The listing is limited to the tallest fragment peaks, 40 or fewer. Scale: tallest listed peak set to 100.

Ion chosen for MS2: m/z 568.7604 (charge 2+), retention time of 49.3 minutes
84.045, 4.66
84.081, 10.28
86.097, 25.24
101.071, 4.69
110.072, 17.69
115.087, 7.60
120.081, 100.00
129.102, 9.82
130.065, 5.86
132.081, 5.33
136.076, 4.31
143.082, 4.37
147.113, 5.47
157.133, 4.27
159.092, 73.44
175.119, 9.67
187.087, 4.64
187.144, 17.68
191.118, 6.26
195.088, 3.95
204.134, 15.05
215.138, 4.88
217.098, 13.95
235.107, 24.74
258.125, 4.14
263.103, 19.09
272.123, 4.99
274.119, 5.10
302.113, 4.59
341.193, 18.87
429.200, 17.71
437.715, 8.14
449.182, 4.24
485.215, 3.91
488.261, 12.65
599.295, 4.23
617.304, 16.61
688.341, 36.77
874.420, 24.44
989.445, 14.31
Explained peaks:
84.045,immonium E-H2O
84.081,immonium K-NH3
110.072,immonium H
120.081,immonium F
129.102,y1-H2O
147.113,y1
159.092,immonium W
195.088,HG internal
204.134,y2
235.107,a2
258.125,WA internal
263.103,b2
274.119,DW-CO internal
302.113,DW internal
341.193,y3
429.200,y7-NH3++
437.715,y7++
449.182,b3
485.215,AEFH internal
488.261,y4
599.295,y5-H2O
617.304,y5
688.341,y6
874.420,y7
989.445,y8
Candidate: FDWAEFHGK (confidence 99%)
Modified residues: none
Formula: C55H69N13O14
Precursor error: -2.2 ppm
Matched intensity: 79%
Backbone bonds with an ion: 8 of 8
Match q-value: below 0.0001
Taxon: Paracoccus denitrificans
Precursor neutral mass: 1135.506 Da
Residues the ladder does not order: none

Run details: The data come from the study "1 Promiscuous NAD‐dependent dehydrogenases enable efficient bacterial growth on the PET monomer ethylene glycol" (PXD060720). Sample: Paracoccus denitrificans SD1. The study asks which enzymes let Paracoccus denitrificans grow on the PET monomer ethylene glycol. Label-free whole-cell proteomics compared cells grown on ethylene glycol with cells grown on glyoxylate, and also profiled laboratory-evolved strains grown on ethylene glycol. Sample conditions: material: cells. Proteolysis: trypsin. Spectra from Orbitrap Exploris 480, fragmentation method HCD.